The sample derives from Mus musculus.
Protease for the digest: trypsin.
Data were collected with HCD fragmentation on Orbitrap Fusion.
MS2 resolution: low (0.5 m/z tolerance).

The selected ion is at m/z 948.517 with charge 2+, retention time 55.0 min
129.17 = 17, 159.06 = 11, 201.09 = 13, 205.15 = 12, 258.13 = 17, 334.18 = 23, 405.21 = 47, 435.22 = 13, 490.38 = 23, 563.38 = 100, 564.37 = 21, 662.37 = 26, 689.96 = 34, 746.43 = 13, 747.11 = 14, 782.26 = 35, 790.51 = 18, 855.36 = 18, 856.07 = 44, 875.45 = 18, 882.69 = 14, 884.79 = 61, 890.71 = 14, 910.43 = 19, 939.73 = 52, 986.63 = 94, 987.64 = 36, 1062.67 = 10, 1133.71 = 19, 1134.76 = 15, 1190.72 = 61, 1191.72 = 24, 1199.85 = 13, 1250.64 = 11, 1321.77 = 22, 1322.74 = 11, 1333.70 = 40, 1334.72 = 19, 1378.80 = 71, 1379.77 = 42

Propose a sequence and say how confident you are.
FGEAIGMGFPVKVPYRK, very strong

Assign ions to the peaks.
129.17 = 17 y1-H2O, 159.06 = 11 none, 201.09 = 13 none, 205.15 = 12 b2, 258.13 = 17 none, 334.18 = 23 b3, 405.21 = 47 b4, 435.22 = 13 none, 490.38 = 23 a5, 563.38 = 100 y4, 564.37 = 21 y4 13C, 662.37 = 26 y5, 689.96 = 34 y12^2, 746.43 = 13 y13^2, 747.11 = 14 none, 782.26 = 35 y14^2, 790.51 = 18 y6, 855.36 = 18 none, 856.07 = 44 none, 875.45 = 18 b16^2 or y16^2, 882.69 = 14 none, 884.79 = 61 none, 890.71 = 14 none, 910.43 = 19 b9, 939.73 = 52 prec-H2O^2, 986.63 = 94 y8, 987.64 = 36 y8 13C, 1062.67 = 10 none, 1133.71 = 19 y9, 1134.76 = 15 y9 13C, 1190.72 = 61 y10, 1191.72 = 24 y10 13C, 1199.85 = 13 none, 1250.64 = 11 none, 1321.77 = 22 y11, 1322.74 = 11 y11 13C, 1333.70 = 40 b13, 1334.72 = 19 b13 13C, 1378.80 = 71 y12, 1379.77 = 42 y12 13C

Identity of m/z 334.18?
m/z 334.18 is identified as b3, representing the first 3 residues (FGE), charge 1+.

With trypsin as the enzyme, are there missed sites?
Cleavage did not occur after K12 and R16; the total is 2.

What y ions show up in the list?
y4, y5, y6, y8, y9, y10, y11, y12, y13 and y14.